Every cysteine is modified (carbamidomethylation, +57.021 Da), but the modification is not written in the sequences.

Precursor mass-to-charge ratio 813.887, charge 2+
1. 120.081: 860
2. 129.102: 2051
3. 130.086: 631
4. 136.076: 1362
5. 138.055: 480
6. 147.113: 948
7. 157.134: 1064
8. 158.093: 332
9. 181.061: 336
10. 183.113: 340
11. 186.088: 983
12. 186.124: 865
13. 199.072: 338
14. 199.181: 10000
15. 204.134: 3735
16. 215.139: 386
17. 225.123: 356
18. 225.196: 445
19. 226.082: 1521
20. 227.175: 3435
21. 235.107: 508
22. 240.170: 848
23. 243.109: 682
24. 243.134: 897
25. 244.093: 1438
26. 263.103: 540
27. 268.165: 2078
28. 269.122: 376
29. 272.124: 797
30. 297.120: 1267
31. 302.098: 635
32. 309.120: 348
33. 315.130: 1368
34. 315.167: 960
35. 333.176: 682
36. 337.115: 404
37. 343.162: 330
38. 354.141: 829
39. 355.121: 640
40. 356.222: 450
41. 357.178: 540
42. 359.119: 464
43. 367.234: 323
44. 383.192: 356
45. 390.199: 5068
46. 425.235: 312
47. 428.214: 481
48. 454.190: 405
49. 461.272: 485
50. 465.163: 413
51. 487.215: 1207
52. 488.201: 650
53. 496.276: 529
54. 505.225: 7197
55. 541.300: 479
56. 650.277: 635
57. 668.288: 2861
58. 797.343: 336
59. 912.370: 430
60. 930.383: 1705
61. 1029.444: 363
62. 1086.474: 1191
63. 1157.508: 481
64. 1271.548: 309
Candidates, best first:
- LIENAGVDFYN(+0.98)GEGK, 99%
Modified residues: deamidation on N11; Elemental formula: C72H107N17O26; Share of listed intensity explained: 85%; Backbone bonds with an ion: 12 of 14; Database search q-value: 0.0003; From protein: Dihydrolipoyl dehydrogenase (lpdA, Q73M80); Location: 97-111; Organism: Treponema denticola; Order not fixed by the main ion series: D8-F9
Matched peaks:
- 120.081: immonium F
- 129.102: y1-H2O
- 130.086: y1-NH3
- 136.076: immonium Y
- 147.113: y1
- 158.093: int NA-CO
- 186.088: int NA
- 186.124: y2-H2O
- 199.181: a2
- 204.134: y2
- 215.139: int IE-CO
- 225.123: int IE-H2O
- 226.082: int EN-H2O
- 227.175: b2
- 235.107: int DF-CO
- 243.109: int NAG
- 243.134: int IE
- 244.093: int EN
- 263.103: int DF
- 272.124: int GVD
- 297.120: int ENA-H2O
- 302.098: int N(+0.98)GE
- 315.130: int ENA
- 315.167: y3-H2O
- 333.176: y3
- 343.162: int AGVD
- 356.222: b3
- 357.178: int IEN
- 359.119: int N(+0.98)GEG
- 390.199: y4
- 428.214: int IENA
- 465.163: int YN(+0.98)GE
- 487.215: y5-H2O
- 488.201: y5-NH3
- 505.225: y5
- 541.300: b5
- 650.277: y6-H2O
- 668.288: y6
- 797.343: y7-H2O
- 912.370: y8-H2O
- 930.383: y8
- 1029.444: y9
- 1086.474: y10
- 1157.508: y11
- 1271.548: y12

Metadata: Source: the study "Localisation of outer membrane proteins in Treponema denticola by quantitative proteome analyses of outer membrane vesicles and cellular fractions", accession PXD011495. Sample origin: Treponema denticola ATCC 35405. The sample: strain: ATCC 35405. The digesting enzyme was trypsin. Mass spectrometer: Q Exactive.